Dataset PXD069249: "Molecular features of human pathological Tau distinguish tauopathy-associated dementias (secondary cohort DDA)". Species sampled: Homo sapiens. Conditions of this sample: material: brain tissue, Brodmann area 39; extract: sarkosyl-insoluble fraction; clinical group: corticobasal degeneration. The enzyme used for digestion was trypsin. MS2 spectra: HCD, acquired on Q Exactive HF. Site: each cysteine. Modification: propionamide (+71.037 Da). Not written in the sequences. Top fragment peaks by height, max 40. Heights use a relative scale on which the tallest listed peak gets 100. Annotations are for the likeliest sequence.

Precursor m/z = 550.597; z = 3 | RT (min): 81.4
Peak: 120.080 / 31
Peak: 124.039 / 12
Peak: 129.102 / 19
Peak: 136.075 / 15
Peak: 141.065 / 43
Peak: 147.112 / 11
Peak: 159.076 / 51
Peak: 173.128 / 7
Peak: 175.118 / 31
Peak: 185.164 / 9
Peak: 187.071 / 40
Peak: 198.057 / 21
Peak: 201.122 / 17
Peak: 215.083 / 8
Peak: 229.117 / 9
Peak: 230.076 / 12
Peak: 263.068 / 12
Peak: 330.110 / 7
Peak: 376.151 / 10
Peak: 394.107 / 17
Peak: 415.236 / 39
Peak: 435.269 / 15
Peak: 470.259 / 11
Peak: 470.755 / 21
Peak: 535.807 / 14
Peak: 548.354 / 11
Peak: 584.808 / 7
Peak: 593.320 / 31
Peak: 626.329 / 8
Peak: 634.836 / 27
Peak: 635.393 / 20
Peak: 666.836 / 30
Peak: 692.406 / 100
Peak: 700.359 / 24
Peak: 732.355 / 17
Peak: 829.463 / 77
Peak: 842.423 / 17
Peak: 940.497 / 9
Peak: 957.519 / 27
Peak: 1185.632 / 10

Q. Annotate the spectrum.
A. y6 692.406 | y7 829.463 | a2 159.076 | b2 187.071 | y7 2+ 415.236 | imm. F 120.080 | y1 175.118 | y10 2+ 593.320 | y11 2+ 666.836 | y8 957.519 | y11-CH4SO 2+ 634.836 | y12-CH4SO 2+ 700.359 | y8-NH3 2+ 470.755 | internal-MM(ox)D 394.107 | internal-SL 201.122 | y12 2+ 732.355 | y3 435.269 | y9 2+ 535.807 | internal-M(ox)D 263.068 | y8-H2O 2+ 470.259 | y4 548.354 | y10 1185.632 | internal-M(ox)DL 376.151 | internal-DL 229.117 | y8-NH3 940.497 | y10-NH3 2+ 584.808 | internal-SL-CO 173.128

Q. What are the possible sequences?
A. GEMM(ox)DLQHGSLFLR 0.98

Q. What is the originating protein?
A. L-lactate dehydrogenase A chain (LDHA, P00338), residues 60 to 73.

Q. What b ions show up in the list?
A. b2.